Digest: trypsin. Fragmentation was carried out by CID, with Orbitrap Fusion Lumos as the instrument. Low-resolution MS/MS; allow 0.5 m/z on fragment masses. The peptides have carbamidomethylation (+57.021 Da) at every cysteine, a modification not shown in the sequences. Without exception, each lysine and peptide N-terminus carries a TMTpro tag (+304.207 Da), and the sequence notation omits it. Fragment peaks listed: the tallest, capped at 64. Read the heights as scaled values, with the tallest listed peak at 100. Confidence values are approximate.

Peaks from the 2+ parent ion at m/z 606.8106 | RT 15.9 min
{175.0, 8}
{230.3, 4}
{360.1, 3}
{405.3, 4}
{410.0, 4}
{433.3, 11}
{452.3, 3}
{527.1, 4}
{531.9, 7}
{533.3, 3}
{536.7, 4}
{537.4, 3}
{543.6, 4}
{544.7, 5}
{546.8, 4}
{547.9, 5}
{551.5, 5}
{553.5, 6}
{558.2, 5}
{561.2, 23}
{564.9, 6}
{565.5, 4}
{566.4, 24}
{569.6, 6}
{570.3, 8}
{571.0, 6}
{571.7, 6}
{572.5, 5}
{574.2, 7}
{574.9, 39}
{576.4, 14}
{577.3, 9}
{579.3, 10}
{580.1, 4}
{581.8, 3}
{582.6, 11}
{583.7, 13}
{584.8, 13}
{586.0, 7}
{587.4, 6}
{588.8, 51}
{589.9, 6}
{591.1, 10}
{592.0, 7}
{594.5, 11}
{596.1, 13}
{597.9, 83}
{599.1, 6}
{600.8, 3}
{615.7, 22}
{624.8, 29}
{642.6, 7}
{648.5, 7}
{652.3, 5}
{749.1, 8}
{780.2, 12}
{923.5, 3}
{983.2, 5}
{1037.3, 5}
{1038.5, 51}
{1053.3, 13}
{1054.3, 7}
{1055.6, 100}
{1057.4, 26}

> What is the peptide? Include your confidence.
QQSTSSDR
Conf.: 0.98
Lower-ranked matches: none

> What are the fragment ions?
175.0 (y1) | 360.1 (y3-NH3) | 405.3 (a1) | 433.3 (b1) | 533.3 (a2) | 561.2 (b2) | 597.9 (precursor-H2O^2) | 652.3 (y6) | 780.2 (y7) | 923.5 (b6) | 1038.5 (b7)

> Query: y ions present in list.
y1, y6 and y7.

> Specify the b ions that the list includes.
b1, b2, b6 and b7.

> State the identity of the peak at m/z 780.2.
m/z 780.2 = y7; the last 7 residues (QSTSSDR), charge 1+.